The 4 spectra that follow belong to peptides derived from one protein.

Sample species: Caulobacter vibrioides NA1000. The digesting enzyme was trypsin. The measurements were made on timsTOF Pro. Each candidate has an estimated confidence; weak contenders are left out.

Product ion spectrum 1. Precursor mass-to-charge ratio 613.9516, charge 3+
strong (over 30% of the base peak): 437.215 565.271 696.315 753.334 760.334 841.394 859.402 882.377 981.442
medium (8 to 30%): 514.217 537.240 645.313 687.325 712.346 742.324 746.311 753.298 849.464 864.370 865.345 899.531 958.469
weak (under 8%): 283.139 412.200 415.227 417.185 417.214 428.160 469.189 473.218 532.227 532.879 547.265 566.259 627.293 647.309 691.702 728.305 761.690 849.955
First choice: TAETELDVVEGMQFDR, very high, 99%
Fragment ions: 437.215 is y3 +FDR | 565.271 is y4 +Q | 283.139 is y4 2+ | 696.315 is y5 +M | 753.334 is y6 +G | 882.377 is y7 +E | 981.442 is y8 +V | 532.227 is b5 | 645.313 is b6 +L | 760.334 is b7 +D | 859.402 is b8 +V | 958.469 is b9 +V | 547.265 is y4-H2O | 864.370 is y7-H2O | 865.345 is y7-NH3 | 514.217 is b5-H2O | 627.293 is b6-H2O | 742.324 is b7-H2O | 841.394 is b8-H2O

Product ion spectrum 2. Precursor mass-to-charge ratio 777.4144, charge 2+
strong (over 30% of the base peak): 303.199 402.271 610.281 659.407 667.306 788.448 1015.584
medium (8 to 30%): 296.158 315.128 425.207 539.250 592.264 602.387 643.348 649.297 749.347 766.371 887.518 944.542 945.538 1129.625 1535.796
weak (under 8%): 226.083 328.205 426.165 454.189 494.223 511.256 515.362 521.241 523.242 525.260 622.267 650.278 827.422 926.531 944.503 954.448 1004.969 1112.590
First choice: [Gln->pyro-Glu]-QIAENAGVEGSIVVGK, very high, 99%
Fragment ions: 303.199 is y3 +VGK | 402.271 is y4 +V | 515.362 is y5 +I | 602.387 is y6 +S | 659.407 is y7 +G | 788.448 is y8 +E | 887.518 is y9 +V | 944.542 is y10 +G | 1015.584 is y11 +A | 1129.625 is y12 +N | 296.158 is b3 +[Gln->pyro-Glu]-QIA | 425.207 is b4 +E | 539.250 is b5 +N | 610.281 is b6 +A | 667.306 is b7 +G | 766.371 is b8 +V | 926.531 is y10-H2O | 1112.590 is y12-NH3 | 521.241 is b5-H2O | 592.264 is b6-H2O | 649.297 is b7-H2O | 650.278 is b7-NH3 | 749.347 is b8-NH3 | 315.128 is AEN internal | 945.538 is y10 13C

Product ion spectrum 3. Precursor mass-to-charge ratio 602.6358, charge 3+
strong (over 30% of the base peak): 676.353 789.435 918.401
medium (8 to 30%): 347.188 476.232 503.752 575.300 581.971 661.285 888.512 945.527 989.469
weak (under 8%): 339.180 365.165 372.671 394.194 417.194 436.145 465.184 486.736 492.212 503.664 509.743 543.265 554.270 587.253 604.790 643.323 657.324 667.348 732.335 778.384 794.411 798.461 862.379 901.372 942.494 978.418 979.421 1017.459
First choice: AM[Oxidation]DKVGNEGVITVEEAK, very high, 99%
Fragment ions: 347.188 is y3 +EAK | 476.232 is y4 +E | 575.300 is y5 +V | 676.353 is y6 +T | 789.435 is y7 +I | 888.512 is y8 +V | 945.527 is y9 +G | 794.411 is y15 2+ | 732.335 is b7 | 918.401 is b9 +EG | 1017.459 is b10 +V | 543.265 is b5-H2O | 901.372 is b9-NH3 | 657.324 is b13-NH3 2+ | 989.469 is a10

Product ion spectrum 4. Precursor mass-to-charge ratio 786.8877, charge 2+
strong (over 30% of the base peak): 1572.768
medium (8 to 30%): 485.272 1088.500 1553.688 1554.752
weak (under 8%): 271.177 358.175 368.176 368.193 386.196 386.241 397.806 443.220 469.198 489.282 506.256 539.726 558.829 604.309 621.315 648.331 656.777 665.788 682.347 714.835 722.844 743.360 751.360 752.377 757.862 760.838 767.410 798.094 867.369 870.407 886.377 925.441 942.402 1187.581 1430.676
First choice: AAKDVYFSSDARDK, very high, 99%
Fragment ions: 489.282 is y4 | 604.309 is y5 +D | 925.441 is y8 +FSS | 1088.500 is y9 +Y | 1187.581 is y10 +V | 1430.676 is y12 +KD | 751.360 is y13 2+ +A | 271.177 is b3 +AAK | 386.196 is b4 +D | 485.272 is b5 +V | 648.331 is b6 +Y | 368.193 is b4-H2O | 1572.768 is parent

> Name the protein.
Chaperonin GroEL (groEL, B8H163).

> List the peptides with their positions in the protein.
AAKDVYFSSDARDK (2-15), AMDKVGNEGVITVEEAK (165-181), TAETELDVVEGMQFDR (182-197), QIAENAGVEGSIVVGK (453-468).

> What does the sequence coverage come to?
Out of 547 residues, 63; that is 12%.